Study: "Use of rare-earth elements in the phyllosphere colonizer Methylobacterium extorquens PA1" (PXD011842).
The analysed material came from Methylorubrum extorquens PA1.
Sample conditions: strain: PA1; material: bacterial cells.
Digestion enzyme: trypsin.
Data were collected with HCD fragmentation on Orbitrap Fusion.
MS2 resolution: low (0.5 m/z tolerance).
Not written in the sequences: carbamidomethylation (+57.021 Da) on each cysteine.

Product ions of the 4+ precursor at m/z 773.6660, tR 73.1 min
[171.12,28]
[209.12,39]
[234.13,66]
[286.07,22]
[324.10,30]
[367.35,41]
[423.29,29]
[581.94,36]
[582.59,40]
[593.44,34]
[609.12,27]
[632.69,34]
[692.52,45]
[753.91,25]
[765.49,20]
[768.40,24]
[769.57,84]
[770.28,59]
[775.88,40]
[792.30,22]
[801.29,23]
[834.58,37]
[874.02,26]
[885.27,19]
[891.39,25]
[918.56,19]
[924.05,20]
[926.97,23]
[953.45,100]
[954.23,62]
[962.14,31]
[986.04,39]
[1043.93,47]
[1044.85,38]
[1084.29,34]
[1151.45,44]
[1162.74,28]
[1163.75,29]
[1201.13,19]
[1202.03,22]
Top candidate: HADVAVVVTNPEVSSVRDSDRIIGLLDSK (prob. 90%)
Elemental formula: C132H223N39O46; Error: +1.3 ppm; Neutral mass: 3090.635 Da; Residues whose order the peaks leave open: H1-A2, A5-V6, T9-N10, P11-D18, S19-I23, G24-D27, S28-K29
Labelled peaks:
769.57  prec-H2O++++
234.13  y2
1043.93  y19++
692.52  b7
1151.45  y21++
209.12  b2
632.69  y6
593.44  b6
962.14  y27+++
324.10  b3
423.29  b4
609.12  y11++
1201.13  y22++